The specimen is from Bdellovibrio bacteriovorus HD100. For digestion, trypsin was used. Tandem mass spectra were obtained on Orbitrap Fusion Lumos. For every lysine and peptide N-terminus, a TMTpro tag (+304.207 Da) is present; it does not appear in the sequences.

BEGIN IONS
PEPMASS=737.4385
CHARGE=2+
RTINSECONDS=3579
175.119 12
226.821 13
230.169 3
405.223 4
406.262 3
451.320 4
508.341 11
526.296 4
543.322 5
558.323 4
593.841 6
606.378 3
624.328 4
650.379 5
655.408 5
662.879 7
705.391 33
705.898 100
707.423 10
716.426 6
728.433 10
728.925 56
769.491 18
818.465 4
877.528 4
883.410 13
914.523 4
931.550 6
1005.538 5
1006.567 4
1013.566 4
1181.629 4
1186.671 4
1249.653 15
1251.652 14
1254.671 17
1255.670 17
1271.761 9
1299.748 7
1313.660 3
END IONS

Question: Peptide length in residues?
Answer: Residues: 10.

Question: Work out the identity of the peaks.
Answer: 175.119 is y1, 526.296 is y5-NH3, 543.322 is y5, 558.323 is b7²⁺, 593.841 is b8²⁺, 650.379 is b9²⁺, 705.391 is b3, 728.433 is p-H2O²⁺, 728.925 is p-NH3²⁺, 769.491 is y7, 818.465 is b4, 914.523 is b5-NH3, 931.550 is b5, 1013.566 is y9, 1186.671 is b8, 1271.761 is a9, 1299.748 is b9

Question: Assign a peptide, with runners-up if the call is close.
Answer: REDLIPSALR
Chance of being right: 99%

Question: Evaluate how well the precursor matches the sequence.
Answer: Theoretical m/z = 737.4391, thus error = -0.8 ppm.

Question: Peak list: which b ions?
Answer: b3, b4, b5, b7, b8 and b9.

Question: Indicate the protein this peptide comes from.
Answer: PilZ domain-containing protein (Bd3737, Q6MH26), residues 53 to 62.

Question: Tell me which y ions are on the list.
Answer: y1, y5, y7 and y9.